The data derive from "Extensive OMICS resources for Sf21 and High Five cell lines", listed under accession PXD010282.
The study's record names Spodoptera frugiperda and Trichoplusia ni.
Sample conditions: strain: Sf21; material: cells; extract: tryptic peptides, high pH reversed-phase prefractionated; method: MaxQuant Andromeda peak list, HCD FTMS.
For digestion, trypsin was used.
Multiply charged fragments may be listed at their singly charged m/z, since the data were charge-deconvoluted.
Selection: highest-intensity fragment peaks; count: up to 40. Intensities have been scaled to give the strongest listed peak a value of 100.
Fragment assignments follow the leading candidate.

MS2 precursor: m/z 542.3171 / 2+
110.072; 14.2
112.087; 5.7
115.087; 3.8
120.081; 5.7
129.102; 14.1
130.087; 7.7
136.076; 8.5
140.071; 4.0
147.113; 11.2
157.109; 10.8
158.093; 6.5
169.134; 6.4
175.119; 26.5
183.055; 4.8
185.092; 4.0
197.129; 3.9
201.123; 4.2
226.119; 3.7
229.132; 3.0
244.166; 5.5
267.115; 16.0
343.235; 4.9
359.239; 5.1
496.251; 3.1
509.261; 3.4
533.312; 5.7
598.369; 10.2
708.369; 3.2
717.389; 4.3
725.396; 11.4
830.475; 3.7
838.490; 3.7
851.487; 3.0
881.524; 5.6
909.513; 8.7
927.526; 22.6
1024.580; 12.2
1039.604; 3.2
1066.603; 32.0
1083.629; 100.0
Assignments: 175.119: y1 +R, 359.239: y3 +LA, 717.389: y6 +TQE, 830.475: y7 +L, 927.526: y8 +P, 725.396: b6, 909.513: b8 +LA, 157.109: y1-H2O, 158.093: y1-NH3, 229.132: y2-NH3, 708.369: b6-NH3, 881.524: a8, 533.312: parent-H2O^2, 1083.629: parent, 112.087: R-NH3 immonium
Match: RPLTQELAR
Assignment confidence: confident
Modifications: none
Elemental formula: C46H82N16O14
Precursor error: +0.0 ppm
Share of listed intensity explained: 54%
Backbone bonds with an ion: 5 of 8
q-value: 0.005
Neutral mass: 1082.620 Da
Peptide ends: one end was not made by the enzyme